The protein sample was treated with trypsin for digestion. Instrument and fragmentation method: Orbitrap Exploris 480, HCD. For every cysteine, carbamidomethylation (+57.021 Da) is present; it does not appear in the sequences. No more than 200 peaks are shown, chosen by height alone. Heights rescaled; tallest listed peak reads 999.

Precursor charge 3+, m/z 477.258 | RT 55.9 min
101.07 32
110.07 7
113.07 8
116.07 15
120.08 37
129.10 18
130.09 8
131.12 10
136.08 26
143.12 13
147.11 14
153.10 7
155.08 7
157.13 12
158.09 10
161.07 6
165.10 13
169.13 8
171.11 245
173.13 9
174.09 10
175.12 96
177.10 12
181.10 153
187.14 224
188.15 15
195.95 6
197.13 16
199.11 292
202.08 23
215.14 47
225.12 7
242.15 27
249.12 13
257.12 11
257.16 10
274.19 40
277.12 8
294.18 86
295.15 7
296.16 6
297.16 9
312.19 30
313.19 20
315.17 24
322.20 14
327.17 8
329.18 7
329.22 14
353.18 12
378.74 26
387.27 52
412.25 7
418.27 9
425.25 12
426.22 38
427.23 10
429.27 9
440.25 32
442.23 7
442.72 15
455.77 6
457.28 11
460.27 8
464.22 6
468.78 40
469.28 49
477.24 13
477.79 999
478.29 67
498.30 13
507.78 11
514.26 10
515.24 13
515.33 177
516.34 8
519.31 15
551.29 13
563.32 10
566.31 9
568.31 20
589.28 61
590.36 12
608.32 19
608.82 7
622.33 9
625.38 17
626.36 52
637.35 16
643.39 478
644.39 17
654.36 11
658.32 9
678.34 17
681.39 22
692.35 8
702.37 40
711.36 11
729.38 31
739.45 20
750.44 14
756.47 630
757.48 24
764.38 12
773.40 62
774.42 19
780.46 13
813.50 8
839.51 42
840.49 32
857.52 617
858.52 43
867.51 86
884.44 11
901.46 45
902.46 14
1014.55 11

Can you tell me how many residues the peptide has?
It contains 13 residues.

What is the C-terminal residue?
Arginine, symbol R.

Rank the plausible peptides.
TLNSLQALYGHGR
Probability: 0.99

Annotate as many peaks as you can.
- 175.12: y1
- 426.22: y4
- 589.28: y5
- 295.15: y5^2
- 702.37: y6
- 773.40: y7
- 901.46: y8
- 1014.55: y9
- 507.78: y9^2
- 551.29: y10^2
- 608.32: y11^2
- 215.14: b2
- 329.18: b3
- 158.09: y1-NH3
- 884.44: y8-NH3
- 442.72: y8-NH3^2
- 197.13: b2-H2O
- 711.36: b7-NH3
- 187.14: a2
- 101.07: imm. Q
- 110.07: imm. H
- 136.08: imm. Y
- 188.15: a2 13C
- 902.46: y8 13C
Another precursor seems to contribute: PTIQQLVR, charge 2, m/z 477.79; its peaks: b2 199.11, y2 274.19, b3 312.19, y3 387.27, b4 440.25, y4 515.33, b5 568.31, y5 643.39, b6 681.39, y6 756.47, b7 780.46, y7 857.52